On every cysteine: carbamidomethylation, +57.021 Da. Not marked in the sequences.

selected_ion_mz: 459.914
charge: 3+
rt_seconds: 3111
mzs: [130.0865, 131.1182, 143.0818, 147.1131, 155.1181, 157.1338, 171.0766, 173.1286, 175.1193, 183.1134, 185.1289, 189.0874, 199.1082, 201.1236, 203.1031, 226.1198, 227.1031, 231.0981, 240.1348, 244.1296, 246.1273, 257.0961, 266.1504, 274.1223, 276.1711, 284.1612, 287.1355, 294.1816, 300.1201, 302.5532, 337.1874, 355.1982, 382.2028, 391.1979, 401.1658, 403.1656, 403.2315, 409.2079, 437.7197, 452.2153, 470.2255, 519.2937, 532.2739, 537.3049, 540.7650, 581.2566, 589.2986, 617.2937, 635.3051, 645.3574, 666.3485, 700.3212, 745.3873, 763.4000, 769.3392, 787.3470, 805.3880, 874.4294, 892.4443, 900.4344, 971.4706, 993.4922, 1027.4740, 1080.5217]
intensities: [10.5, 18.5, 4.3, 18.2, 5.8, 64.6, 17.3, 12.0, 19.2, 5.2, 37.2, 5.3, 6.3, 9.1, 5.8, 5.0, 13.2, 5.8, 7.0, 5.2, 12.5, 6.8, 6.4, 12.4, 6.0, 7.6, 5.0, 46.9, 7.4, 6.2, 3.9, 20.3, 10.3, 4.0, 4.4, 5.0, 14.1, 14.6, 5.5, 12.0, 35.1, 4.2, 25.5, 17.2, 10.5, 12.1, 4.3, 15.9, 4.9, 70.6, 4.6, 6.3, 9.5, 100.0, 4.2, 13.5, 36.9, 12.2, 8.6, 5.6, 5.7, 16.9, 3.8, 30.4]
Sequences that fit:
1. IALSTEPEKDFK [0.99]
Mods: none
Formula: C62H100N14O21
Calculated mass: 1376.7187 Da
Share of listed intensity explained: 63%
Cleavages seen: 10 of 11
From protein: Protein transport protein SEC31 (KK1_021583, A0A151TLT5)
Position in protein: 726-737
Order taken from the database: I1-A2
Marked peaks:
763.4000	y6
157.1338	a2
294.1816	y2
185.1289	b2
470.2255	internal PEKD
1080.5217	y9
355.1982	internal PEK
147.1131	y1
171.0766	internal ST-H2O
537.3049	y4
993.4922	y8
617.2937	internal PEKDF
409.2079	y3
227.1031	internal EP
874.4294	y7-H2O
173.1286	internal LS-CO
540.7650	y9^2
130.0865	y1-NH3
382.2028	y6^2
745.3873	y6-H2O
201.1236	internal LS
892.4443	y7
199.1082	internal EP-CO
276.1711	y2-H2O
231.0981	internal TE
203.1031	internal TE-CO
437.7197	y7-H2O^2
189.0874	internal ST
244.1296	internal KD
183.1134	internal LS-H2O
666.3485	y5
519.2937	y4-H2O
391.1979	y3-H2O
337.1874	internal PEK-H2O
Looks chimeric with: LCLEVER, charge 2, m/z 459.74; its peaks: y1 175.1193, b2 274.1223, y3 403.2315, y4 532.2739, y5 645.3574, y6 805.3880

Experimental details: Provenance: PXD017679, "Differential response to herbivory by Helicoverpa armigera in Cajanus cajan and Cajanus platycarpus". Derived from Cajanus cajan. Sample details: material: leaf. The protease here was trypsin. Spectra from Q Exactive HF.